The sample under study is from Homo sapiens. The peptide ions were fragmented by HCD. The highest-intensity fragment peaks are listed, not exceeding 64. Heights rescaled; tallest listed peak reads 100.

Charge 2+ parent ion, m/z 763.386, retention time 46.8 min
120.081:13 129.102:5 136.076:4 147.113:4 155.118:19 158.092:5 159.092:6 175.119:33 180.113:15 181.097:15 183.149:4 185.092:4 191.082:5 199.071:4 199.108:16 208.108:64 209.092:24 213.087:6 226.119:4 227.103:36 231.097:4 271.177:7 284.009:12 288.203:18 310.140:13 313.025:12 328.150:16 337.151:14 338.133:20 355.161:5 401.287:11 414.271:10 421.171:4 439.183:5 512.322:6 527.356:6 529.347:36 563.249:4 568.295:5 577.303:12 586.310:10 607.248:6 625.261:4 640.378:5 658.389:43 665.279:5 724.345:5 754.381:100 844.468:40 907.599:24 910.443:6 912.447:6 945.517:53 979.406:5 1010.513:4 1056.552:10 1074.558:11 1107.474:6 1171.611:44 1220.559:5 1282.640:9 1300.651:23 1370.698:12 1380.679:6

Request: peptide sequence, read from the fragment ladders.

The precursor has m/z 763.386 and charge 2+, which gives a neutral mass of 1524.757 Da.

y series, reading in from the C-terminus, initial value water plus a proton (19.018):
y1 175.119: +156.101 = R
y2 288.203: +113.084 = L/I
y3 401.287: +113.084 = L/I
y4 529.347: +128.060 = Q
y5 658.389: +129.042 = E
y6 844.468: +186.079 = W
y7 945.517: +101.049 = T
y8 1074.558: +129.041 = E
y9 1171.611: +97.053 = P
y10 1300.651: +129.040 = E
Last y ion to whole peptide (MH+): 225.11 = a mass that would fit P + Q

b series, N-terminal residue first, counted from a proton (1.007):
b2 226.119: +225.112 = a mass that would fit P + Q
b3 355.161: +129.042 = E

So far the sequence reads [225.112]EPETWEQLLR, with masses in place of the unread parts. Read L as L or I.

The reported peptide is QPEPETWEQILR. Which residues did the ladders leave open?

QP weighs 225.111, for the gap of 225.112.
Peptide mass: 1524.757 Da (calculated).

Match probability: 99%
Fragment matches: 175.119 y1, 288.203 y2, 401.287 y3, 529.347 y4, 658.389 y5, 844.468 y6, 945.517 y7, 1074.558 y8, 1171.611 y9, 586.310 y9++, 1300.651 y10, 226.119 b2, 355.161 b3, 158.092 y1-NH3, 271.177 y2-NH3, 512.322 y4-NH3, 640.378 y5-H2O, 1056.552 y8-H2O, 577.303 y9-H2O++, 1282.640 y10-H2O, 1380.679 y11-NH3, 208.108 b2-H2O, 209.092 b2-NH3, 337.151 b3-H2O, 338.133 b3-NH3, 563.249 b5-H2O, 665.279 b6-NH3, 1107.474 b9-H2O, 1220.559 b10-H2O, 754.381 prec-H2O++, 199.108 int PE-CO, 213.087 int ET-H2O, 227.103 int PE, 231.097 int ET, 310.140 int PET-H2O, 328.150 int PET, 159.092 imm(W)